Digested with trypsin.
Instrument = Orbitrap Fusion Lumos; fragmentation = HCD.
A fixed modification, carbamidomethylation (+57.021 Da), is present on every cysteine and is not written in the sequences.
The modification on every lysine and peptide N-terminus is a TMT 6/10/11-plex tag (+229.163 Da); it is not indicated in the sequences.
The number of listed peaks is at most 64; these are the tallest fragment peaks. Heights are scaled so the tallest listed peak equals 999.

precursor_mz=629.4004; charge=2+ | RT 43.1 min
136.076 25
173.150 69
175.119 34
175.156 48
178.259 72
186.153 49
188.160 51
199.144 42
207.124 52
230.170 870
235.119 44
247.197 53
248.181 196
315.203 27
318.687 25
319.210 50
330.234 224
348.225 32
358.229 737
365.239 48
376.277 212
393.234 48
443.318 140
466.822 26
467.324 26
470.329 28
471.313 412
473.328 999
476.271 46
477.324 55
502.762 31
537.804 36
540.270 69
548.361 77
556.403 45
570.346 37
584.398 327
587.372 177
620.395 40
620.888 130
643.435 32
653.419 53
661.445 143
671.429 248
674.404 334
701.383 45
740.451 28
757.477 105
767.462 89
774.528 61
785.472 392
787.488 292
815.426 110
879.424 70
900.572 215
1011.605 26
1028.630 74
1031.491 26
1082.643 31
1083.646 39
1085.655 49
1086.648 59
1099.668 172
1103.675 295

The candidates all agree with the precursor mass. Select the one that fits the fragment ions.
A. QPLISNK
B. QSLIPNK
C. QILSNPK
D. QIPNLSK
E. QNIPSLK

Best fit: C

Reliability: 0.99
Interpreted peaks: 230.170: tag ion; 330.234: a1; 358.229: b1; 376.277: y1; 443.318: a2; 471.313: b2; 473.328: y2; 556.403: a3; 570.346: y3-NH3; 584.398: b3; 587.372: y3; 620.395: parent-H2O²⁺; 620.888: parent-NH3²⁺; 643.435: a4; 653.419: b4-H2O; 671.429: b4; 674.404: y4; 757.477: a5; 767.462: b5-H2O; 785.472: b5; 787.488: y5; 900.572: y6